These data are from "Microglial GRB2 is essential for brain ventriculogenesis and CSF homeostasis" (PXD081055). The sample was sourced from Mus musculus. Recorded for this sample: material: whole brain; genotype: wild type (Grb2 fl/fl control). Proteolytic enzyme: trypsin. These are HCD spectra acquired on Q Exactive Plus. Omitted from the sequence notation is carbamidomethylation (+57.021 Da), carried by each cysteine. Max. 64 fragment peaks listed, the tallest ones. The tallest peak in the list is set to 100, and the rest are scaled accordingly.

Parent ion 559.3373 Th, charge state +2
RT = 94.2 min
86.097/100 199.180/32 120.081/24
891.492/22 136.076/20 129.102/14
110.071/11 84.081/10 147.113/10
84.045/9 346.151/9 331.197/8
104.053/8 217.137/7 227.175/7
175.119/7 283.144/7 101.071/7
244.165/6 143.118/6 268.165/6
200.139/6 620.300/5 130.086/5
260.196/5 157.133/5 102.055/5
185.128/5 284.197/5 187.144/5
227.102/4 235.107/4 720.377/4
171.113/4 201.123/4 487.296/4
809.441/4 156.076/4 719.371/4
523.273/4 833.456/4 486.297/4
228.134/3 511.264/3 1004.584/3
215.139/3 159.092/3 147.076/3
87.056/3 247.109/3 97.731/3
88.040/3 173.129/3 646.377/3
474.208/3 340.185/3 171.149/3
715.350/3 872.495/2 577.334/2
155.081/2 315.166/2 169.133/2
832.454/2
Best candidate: IIGSGIFVSPK (firm, 99%)
Modifications: none
Precursor mass error: +5.1 ppm
Explained intensity: 54%
Backbone bonds with an ion: 7 of 10
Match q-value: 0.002
Neutral mass: 1116.660 Da
Specificity: one end was not made by the enzyme
Order not fixed by the main ion series: S4-I6, F7-V8
Fragment assignments: y1 at 147.113, y2 at 244.165, y3 at 331.197, y5 at 577.334, y9 at 891.492, y10 at 1004.584, b2 at 227.175, b3 at 284.197, y1-H2O at 129.102, y1-NH3 at 130.086, a2 at 199.180, internal IG-CO at 143.118, internal IG at 171.113, internal IGSG at 315.166, imm K-NH3 at 84.081, imm L/I at 86.097, imm F at 120.081